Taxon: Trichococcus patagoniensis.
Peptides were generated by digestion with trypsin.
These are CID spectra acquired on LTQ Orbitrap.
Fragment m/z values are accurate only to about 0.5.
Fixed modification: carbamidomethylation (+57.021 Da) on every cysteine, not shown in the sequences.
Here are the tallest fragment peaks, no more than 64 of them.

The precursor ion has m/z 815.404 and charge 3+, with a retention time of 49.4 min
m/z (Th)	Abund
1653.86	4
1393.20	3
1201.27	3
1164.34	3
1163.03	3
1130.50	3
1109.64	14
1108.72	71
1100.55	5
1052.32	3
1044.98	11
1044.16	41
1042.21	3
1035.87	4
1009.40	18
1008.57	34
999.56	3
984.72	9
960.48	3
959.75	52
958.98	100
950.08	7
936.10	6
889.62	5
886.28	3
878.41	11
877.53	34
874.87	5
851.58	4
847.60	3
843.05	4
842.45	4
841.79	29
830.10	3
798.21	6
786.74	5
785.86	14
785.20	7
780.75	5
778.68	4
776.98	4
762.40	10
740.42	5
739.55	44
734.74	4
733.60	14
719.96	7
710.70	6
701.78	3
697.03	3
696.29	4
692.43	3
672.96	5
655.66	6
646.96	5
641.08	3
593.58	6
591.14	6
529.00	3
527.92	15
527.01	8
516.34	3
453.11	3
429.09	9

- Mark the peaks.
  719.96 y12++ | 785.86 y13++ | 841.79 y14++ | 877.53 y15++ | 958.98 y16++ | 1008.57 y17++ | 1044.16 y18++ | 1108.72 y19++ | 739.55 y19+++ | 429.09 b4+ | 697.03 b12++ | 733.60 y19-H2O+++ | 762.40 b7+ or b13++

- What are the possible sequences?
  1. DIEAVYAIMEKEMEAKDFVGR (prob. 99%)

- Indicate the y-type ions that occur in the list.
  y12, y13, y14, y15, y16, y17, y18 and y19.

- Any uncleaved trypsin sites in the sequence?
  Cleavage did not occur after K11 and K16; the total is 2.